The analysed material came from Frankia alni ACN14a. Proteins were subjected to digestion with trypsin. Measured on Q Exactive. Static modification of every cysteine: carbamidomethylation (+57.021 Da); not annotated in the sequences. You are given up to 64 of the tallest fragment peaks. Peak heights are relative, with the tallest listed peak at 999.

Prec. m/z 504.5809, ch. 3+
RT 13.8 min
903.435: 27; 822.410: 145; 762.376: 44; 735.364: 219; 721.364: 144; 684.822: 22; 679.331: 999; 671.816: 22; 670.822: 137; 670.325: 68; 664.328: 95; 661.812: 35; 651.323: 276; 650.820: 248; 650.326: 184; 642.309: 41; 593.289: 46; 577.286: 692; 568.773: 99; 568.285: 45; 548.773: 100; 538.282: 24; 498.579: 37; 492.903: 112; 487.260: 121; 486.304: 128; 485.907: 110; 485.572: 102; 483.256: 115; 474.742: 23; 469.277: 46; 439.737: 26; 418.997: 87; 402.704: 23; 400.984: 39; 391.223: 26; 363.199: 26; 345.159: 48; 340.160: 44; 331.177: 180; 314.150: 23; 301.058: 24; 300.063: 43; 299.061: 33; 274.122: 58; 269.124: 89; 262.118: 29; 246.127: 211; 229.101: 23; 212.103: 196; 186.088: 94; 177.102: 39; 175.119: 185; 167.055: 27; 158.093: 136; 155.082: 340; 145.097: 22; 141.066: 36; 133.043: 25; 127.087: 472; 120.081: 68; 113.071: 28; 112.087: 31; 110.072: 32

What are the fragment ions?
- Imm-H, 110.072
- Imm-R-NH3, 112.087
- Imm-F, 120.081
- a2, 127.087
- b2, 155.082
- y1-NH3, 158.093
- y1, 175.119
- b3, 212.103
- internal-GFG, 262.118
- y7^2+, 439.737
- y8-NH3^2+, 474.742
- y8^2+, 483.256
- y13^3+, 485.572
- y13^3+ M+1, 485.907
- p-H2O^3+, 498.579
- y4-NH3, 538.282
- y9^2+, 548.773
- y10-H2O^2+, 568.285
- y10-NH3^2+, 568.773
- y10^2+, 577.286
- y11-NH3^2+, 642.309
- y11^2+, 650.820
- y11^2+ M+1, 651.323
- y12-H2O^2+, 670.325
- y12-NH3^2+, 670.822
- y12^2+, 679.331
- y6-NH3, 762.376

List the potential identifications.
GPGFGMSVSHSHRR
Posterior probability: 99%
Looks chimeric with: NATAYGASPR [z=2] - b2 186.088, y5 487.260, y6 650.326, y7 721.364, y8 822.410